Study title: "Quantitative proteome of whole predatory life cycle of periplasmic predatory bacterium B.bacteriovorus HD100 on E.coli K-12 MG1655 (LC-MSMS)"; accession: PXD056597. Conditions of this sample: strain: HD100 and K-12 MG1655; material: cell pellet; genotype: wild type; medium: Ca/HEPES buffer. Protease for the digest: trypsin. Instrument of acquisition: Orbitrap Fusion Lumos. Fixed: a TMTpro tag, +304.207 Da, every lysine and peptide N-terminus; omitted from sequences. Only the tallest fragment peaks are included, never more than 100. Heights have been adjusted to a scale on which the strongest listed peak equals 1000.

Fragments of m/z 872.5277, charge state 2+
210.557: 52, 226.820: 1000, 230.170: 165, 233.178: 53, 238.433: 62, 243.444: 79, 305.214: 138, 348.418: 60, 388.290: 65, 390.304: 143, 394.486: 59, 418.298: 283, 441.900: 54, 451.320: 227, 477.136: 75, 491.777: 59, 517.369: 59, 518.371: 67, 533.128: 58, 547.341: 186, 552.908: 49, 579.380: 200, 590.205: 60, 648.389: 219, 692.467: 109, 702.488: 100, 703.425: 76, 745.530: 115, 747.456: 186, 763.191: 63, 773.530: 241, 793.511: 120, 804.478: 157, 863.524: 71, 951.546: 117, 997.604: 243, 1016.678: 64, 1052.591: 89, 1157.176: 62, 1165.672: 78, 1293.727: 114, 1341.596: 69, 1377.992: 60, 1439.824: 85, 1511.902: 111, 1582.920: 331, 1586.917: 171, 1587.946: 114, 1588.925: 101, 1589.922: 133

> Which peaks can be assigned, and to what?
- 451.32: y1 +K
- 579.38: y2 +Q
- 692.47: y3 +L
- 793.51: y4 +T
- 997.60: y6 +GF
- 418.30: b1 +L
- 547.34: b2 +E
- 648.39: b3 +T
- 747.46: b4 +V
- 804.48: b5 +G
- 951.55: b6 +F
- 1052.59: b7 +T
- 1165.67: b8 +L
- 1293.73: b9 +Q
- 390.30: a1
- 863.52: precursor-H2O 2+
- 305.21: tag ion

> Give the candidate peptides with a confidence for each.
LETVGFTLQK
Match probability: 0.99

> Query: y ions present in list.
y1, y2, y3, y4 and y6.